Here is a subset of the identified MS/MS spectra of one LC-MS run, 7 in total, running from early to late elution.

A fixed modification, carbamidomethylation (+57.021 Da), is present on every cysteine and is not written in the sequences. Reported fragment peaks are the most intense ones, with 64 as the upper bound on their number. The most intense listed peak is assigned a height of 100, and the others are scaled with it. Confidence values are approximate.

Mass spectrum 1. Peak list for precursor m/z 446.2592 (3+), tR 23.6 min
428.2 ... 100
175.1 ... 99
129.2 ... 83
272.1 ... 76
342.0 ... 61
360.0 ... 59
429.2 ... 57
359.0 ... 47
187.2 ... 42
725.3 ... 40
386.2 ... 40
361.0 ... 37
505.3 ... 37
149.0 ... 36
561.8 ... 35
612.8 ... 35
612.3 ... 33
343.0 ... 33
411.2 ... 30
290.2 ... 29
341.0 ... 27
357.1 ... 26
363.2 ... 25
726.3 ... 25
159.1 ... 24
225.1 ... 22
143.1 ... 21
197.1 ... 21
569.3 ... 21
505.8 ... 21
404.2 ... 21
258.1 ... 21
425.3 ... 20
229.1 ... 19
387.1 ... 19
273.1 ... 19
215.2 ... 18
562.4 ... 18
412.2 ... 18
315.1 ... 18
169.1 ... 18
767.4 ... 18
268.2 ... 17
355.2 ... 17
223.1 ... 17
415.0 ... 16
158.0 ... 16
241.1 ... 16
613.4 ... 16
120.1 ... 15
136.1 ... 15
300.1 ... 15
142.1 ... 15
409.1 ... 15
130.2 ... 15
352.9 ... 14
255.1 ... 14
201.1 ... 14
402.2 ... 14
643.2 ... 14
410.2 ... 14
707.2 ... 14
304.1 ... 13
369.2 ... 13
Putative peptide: LTLKRPQHGMR
Match confidence: almost certain
Calculated mass: 1335.7558 Da
Error: +0.0 ppm
Explained peaks:
  158.0 y1-17
  175.1 y1
  187.2 a2
  197.1 b2-18
  215.2 b2
  355.2 b6^2+
  363.2 y3 or y6^2+
  505.3 y8^2+
  561.8 y9^2+
  612.8 y10^2+
  725.3 y6
  726.3 y6 13C

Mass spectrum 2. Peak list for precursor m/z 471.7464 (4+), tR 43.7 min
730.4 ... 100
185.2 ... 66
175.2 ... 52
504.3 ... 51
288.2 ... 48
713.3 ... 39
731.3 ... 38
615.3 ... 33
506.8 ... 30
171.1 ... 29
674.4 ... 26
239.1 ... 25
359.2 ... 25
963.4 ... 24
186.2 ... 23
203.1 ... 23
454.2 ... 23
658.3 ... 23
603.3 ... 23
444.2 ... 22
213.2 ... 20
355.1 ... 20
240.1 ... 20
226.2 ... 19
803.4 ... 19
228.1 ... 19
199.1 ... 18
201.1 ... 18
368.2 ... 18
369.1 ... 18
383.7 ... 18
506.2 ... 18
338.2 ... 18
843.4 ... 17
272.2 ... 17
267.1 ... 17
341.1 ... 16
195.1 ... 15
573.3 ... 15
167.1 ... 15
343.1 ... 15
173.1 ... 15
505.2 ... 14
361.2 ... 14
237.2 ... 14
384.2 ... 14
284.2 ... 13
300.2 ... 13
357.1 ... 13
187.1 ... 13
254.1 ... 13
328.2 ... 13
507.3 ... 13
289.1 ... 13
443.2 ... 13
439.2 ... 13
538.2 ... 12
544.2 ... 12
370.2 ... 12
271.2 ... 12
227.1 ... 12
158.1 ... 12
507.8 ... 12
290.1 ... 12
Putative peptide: VVTHEAVGKCEAVSEIR
Match confidence: almost certain
Calculated mass: 1882.9571 Da
Error: -0.3 ppm
Explained peaks:
  158.1 y1-17
  171.1 a2
  175.2 y1
  199.1 b2
  271.2 y2-17
  272.2 a3
  288.2 y2
  300.2 b3
  504.3 y4
  505.2 y4 13C
  603.3 y5
  615.3 y11-18^2+
  674.4 y6
  803.4 y7
  843.4 y15^2+
  963.4 y8

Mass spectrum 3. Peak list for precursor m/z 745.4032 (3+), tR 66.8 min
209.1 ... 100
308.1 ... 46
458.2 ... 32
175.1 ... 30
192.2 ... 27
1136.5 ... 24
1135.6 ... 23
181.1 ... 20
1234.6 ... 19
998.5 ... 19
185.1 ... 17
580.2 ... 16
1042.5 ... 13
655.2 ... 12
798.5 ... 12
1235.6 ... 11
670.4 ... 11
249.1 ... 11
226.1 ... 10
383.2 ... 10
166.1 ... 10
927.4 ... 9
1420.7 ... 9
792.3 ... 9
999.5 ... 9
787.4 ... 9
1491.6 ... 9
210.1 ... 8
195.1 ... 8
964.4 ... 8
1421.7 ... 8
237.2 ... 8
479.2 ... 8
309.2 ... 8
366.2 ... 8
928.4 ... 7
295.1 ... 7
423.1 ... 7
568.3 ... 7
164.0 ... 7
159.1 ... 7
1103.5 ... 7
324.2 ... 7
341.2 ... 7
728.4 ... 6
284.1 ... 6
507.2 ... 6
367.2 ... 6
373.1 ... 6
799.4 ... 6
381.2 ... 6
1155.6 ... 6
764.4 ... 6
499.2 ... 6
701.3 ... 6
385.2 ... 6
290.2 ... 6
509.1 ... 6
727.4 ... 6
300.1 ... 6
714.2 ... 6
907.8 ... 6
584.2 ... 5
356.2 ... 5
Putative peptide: AHVIAGAGHWVHAEKPDAVLR
Match confidence: almost certain
Calculated mass: 2233.1869 Da
Error: +0.4 ppm
Explained peaks:
  159.1 imm. W
  175.1 y1
  181.1 a2
  209.1 b2
  290.2 b3-18
  308.1 b3
  458.2 y4
  568.3 y10^2+
  670.4 y6
  798.5 y7
  799.4 y7 13C
  927.4 y8
  998.5 y9
  999.5 y9 13C
  1135.6 y10
  1234.6 y11
  1235.6 y11 13C
  1420.7 y12
  1421.7 y12 13C

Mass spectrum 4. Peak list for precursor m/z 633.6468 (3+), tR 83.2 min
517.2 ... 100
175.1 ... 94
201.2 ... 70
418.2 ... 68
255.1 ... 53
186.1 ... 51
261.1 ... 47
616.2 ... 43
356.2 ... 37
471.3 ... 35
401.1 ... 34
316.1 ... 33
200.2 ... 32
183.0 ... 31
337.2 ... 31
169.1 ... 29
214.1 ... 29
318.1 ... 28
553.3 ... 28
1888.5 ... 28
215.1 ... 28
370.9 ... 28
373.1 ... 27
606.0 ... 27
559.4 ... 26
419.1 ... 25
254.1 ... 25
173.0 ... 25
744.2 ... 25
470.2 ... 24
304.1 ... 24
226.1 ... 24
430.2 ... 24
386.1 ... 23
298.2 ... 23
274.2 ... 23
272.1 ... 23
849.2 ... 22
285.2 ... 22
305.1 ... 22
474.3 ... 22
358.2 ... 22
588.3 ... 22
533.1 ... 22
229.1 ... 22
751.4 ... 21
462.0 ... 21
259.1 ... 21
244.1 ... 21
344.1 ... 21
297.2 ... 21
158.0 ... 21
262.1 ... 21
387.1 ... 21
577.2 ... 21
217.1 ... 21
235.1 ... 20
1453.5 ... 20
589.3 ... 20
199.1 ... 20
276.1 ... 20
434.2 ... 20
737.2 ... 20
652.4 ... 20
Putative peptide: LSDFKSNEYANLVGGER
Match confidence: highly likely
Calculated mass: 1897.9170 Da
Error: +0.8 ppm
Explained peaks:
  158.0 y1-17
  173.0 a2
  175.1 y1
  183.0 b2-18
  201.2 b2
  259.1 y5^2+
  298.2 b3-18
  304.1 y2
  316.1 b3
  344.1 y3-17
  418.2 y4
  419.1 y4 13C
  517.2 y5
  744.2 y7

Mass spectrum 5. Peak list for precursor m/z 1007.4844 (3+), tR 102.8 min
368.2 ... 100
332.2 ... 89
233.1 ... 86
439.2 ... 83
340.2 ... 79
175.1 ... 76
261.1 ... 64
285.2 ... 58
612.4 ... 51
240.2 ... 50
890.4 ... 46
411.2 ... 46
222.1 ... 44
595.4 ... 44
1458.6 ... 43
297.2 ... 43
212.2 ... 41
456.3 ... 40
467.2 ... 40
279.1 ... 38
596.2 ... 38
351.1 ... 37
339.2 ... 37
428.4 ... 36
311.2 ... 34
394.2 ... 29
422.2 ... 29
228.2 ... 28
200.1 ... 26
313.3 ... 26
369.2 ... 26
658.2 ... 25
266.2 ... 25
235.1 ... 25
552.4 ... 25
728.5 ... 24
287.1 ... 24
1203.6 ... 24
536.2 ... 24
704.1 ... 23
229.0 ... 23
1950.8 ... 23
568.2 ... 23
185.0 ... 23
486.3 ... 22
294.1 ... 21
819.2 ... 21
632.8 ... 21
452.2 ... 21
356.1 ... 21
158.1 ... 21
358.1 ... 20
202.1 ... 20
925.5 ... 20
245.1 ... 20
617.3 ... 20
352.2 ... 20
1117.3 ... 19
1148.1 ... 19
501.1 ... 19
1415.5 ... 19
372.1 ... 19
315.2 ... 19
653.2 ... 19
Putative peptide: (pyro)-QKGAVPYAYTANLGQPDEEDYDAIPRR
Match confidence: highly likely
Calculated mass: 3019.4312 Da
Error: +0.1 ppm
Explained peaks:
  158.1 y1-17
  175.1 y1
  185.0 b4^2+
  212.2 a2
  222.1 b2-18
  240.2 b2
  279.1 b3-18
  297.2 b3
  313.3 y2-18
  340.2 a4
  368.2 b4
  369.2 b4 13C
  428.4 y3
  439.2 a5
  467.2 b5
  595.4 y5-17
  612.4 y5
  632.8 y10^2+
  890.4 y7

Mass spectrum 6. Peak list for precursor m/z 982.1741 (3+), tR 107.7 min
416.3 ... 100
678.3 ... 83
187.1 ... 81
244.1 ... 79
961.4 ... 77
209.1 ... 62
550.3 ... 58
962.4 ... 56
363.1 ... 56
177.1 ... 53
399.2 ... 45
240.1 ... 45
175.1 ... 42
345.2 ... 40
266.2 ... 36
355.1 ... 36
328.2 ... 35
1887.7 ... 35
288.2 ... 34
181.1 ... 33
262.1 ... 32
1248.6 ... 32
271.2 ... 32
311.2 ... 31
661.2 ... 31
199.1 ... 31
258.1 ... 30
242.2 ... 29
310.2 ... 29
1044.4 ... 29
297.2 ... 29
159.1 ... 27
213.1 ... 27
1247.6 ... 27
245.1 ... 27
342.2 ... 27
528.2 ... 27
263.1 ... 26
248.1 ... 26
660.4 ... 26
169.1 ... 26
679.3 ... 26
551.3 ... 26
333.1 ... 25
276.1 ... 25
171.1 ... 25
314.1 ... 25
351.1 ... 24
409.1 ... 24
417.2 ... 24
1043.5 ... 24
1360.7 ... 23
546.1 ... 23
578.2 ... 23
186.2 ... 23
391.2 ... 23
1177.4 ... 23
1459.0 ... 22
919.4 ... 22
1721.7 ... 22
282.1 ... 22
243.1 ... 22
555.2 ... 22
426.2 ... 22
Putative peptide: GEGFQQAVAAHKFNVLASQPADFDRIK
Match confidence: highly likely
Calculated mass: 2943.4991 Da
Error: +0.5 ppm
Explained peaks:
  159.1 a2
  169.1 b2-18
  187.1 b2
  209.1 y3^2+
  242.2 y2-18
  244.1 b3
  266.2 y4^2+
  363.1 a4
  391.2 b4
  399.2 y3-17
  416.3 y3
  417.2 y3 13C
  660.4 y5-18
  678.3 y5
  679.3 y5 13C
  919.4 b18-18^2+
  961.4 y8
  962.4 y8 13C
  1247.6 y11
  1360.7 y12

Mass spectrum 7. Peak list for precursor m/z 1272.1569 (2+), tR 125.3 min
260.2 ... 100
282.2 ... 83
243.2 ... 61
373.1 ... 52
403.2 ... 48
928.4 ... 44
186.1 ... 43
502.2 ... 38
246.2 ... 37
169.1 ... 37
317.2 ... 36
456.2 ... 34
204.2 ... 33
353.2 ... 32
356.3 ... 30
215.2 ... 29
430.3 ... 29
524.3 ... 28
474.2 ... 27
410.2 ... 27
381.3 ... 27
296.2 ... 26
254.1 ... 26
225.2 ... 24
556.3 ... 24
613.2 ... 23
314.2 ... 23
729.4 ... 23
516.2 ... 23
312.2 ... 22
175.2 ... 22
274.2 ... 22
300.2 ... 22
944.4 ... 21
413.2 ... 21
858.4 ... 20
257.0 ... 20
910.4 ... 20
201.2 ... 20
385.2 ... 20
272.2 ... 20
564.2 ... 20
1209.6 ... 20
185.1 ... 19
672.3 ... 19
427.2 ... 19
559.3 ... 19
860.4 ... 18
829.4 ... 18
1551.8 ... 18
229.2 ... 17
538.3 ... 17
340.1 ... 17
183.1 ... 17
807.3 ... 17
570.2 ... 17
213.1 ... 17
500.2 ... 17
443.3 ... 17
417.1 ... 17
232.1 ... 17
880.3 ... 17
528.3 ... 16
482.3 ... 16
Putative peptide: VCLELGGKAPAIVM(ox)DDADLELAVK
Match confidence: almost certain
Calculated mass: 2542.3023 Da
Error: -1.2 ppm
Explained peaks:
  229.2 y2-17
  232.1 a2
  246.2 y2
  260.2 b2
  300.2 y3-17
  317.2 y3
  373.1 b3
  413.2 y4-17
  430.3 y4
  474.2 a4
  502.2 b4
  559.3 y5
  672.3 b6 or y6
  729.4 b7
  829.4 a8
  858.4 y8
  910.4 b9-18
  928.4 b9
  1209.6 b12

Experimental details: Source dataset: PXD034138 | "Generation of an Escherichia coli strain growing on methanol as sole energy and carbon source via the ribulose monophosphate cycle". Source species: Escherichia coli. Experimental condition: material: cells. Protease: trypsin. Run on Orbitrap Fusion Lumos. Fragment tolerance: 0.5 m/z.